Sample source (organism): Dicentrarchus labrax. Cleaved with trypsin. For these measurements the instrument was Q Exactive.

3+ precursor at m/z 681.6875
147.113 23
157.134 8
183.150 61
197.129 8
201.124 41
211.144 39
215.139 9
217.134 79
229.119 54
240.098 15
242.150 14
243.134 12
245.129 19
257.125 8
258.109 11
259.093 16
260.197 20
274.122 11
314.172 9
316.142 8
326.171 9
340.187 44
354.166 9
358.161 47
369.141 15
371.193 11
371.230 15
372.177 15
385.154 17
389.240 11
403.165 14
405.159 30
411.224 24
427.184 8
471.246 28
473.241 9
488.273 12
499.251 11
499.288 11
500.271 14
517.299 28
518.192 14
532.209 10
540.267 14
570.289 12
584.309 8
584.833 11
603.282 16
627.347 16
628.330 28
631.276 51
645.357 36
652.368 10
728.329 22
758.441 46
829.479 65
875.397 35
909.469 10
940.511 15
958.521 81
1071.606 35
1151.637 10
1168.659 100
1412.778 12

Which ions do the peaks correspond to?
| m/z | ion |
|---|---|
| 147.113 | y1 +K |
| 260.197 | y2 +L |
| 389.240 | y3 +E |
| 517.299 | y4 +Q |
| 645.357 | y5 +Q |
| 758.441 | y6 +L |
| 829.479 | y7 +A |
| 958.521 | y8 +E |
| 1071.606 | y9 +L |
| 1168.659 | y10 +P |
| 584.833 | y10^2 |
| 1412.778 | y12 +PF |
| 229.119 | b2 +VE |
| 358.161 | b3 +E |
| 471.246 | b4 +L |
| 631.276 | b5 +C(+57.02) |
| 728.329 | b6 +P |
| 875.397 | b7 +F |
| 371.230 | y3-H2O |
| 499.288 | y4-H2O |
| 500.271 | y4-NH3 |
| 627.347 | y5-H2O |
| 628.330 | y5-NH3 |
| 940.511 | y8-H2O |
| 1151.637 | y10-NH3 |
| 201.124 | a2 |
| 603.282 | a5 |
| 183.150 | int PL-CO |
| 211.144 | int PL |
| 215.139 | int EL-CO |
| 217.134 | int PF-CO |
| 240.098 | int QE-H2O |
| 242.150 | int LQ |
| 243.134 | int EL |
| 245.129 | int PF |
| 257.125 | int QQ |
| 258.109 | int QE |
| 259.093 | int EE |
| 274.122 | int LC(+57.02) |
| 314.172 | int LEA |
| 340.187 | int PLE |
| 354.166 | int EEL-H2O |
| 371.193 | int QEL |
| 372.177 | int EEL |
| 385.154 | int ELC(+57.02)-H2O |
| 403.165 | int ELC(+57.02) |
| 405.159 | int C(+57.02)PF |
| 411.224 | int PLEA |
| 499.251 | int LQQE |
| 532.209 | int EELC(+57.02) |
| 584.309 | int PFPLE |
| 652.368 | int PLEALQ |

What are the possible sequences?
{"VEELC(+57.02)PFPLEALQQELK": 0.99}

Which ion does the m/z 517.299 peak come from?
You are looking at y4 at m/z 517.299, which corresponds to the last 4 residues (QELK), charge 1+.

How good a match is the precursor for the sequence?
With a calculated m/z of 681.6871, the error comes to +0.6 ppm.

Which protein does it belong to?
2-oxoadipate dehydrogenase complex component E1 (A0A8C4IHJ2), residues 841 to 857; it is shared, with other genes numbering 2.

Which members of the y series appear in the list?
y1, y2, y3, y4, y5, y6, y7, y8, y9, y10 and y12.